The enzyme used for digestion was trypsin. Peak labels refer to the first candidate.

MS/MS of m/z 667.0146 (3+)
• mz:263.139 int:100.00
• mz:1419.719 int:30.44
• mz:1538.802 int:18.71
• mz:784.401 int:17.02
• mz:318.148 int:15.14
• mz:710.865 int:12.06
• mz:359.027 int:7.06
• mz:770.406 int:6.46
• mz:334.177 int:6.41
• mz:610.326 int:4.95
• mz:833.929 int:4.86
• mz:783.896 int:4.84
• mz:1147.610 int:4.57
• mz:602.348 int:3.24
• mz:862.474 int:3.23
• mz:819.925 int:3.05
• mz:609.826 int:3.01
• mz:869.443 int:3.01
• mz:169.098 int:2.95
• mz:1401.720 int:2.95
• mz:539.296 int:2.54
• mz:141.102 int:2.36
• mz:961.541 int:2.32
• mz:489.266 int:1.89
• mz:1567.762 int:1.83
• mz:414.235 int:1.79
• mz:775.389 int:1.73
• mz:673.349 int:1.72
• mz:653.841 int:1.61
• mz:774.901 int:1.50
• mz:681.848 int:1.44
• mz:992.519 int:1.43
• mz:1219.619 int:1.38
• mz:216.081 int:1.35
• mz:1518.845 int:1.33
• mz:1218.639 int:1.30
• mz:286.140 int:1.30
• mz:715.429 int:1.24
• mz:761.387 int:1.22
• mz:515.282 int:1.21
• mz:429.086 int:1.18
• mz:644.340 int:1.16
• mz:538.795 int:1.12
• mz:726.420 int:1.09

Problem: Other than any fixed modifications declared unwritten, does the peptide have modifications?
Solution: The answer is no.

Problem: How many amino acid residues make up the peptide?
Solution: 20 amino acid residues.

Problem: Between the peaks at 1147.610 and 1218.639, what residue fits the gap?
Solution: The spacing of 71.029 matches alanine (A), whose residue mass is 71.037.

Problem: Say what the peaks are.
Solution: 141.102 is b3-H2O²⁺, 169.098 is b2-NH3, 263.139 is y2, 286.140 is internal GLD, 334.177 is y3, 414.235 is b4, 515.282 is b5, 538.795 is b10²⁺, 609.826 is b12²⁺, 644.340 is b13-H2O²⁺, 673.349 is b14-NH3²⁺, 681.848 is b14²⁺, 774.901 is b16-H2O²⁺, 775.389 is b16-NH3²⁺, 783.896 is b16²⁺, 784.401 is y16-H2O²⁺, 862.474 is b8, 961.541 is b9, 1147.610 is b11, 1218.639 is b12, 1401.720 is b15-H2O, 1419.719 is b15

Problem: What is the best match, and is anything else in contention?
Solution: KGLDTPIHVDAASGGFVAPF - near certain

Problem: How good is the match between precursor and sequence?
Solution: The theoretical m/z is 667.0143, which gives an error of +0.4 ppm.